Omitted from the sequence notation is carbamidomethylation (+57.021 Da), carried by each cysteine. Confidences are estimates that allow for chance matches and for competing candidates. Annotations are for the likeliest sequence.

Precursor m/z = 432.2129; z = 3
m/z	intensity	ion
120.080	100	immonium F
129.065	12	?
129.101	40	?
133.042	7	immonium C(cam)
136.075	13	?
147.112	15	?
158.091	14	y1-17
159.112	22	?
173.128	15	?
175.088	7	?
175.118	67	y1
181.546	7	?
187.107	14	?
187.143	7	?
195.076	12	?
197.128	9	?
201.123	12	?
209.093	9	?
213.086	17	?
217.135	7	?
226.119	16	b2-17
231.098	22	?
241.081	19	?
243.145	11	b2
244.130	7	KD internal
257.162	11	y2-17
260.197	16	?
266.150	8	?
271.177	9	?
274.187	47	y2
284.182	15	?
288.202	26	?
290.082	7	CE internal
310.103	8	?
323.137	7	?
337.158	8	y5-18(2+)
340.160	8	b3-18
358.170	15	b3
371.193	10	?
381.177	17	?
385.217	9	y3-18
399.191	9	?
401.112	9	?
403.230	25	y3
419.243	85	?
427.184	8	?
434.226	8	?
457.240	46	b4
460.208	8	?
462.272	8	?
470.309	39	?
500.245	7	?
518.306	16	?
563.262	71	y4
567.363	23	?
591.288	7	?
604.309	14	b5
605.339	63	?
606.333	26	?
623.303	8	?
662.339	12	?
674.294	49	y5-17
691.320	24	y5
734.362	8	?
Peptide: NKDVFQCEVR (0.99)
Formula: C54H87N17O18S | Monoisotopic mass: 1293.6136 Da | Bonds covered: 8 of 9 | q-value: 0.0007 | Measured neutral mass: 1293.617 Da

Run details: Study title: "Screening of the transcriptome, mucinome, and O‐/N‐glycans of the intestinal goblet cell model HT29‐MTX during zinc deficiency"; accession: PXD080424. Organism(s): Homo sapiens. Cleaved with trypsin. Spectra were acquired by HCD fragmentation; the instrument was Orbitrap Eclipse.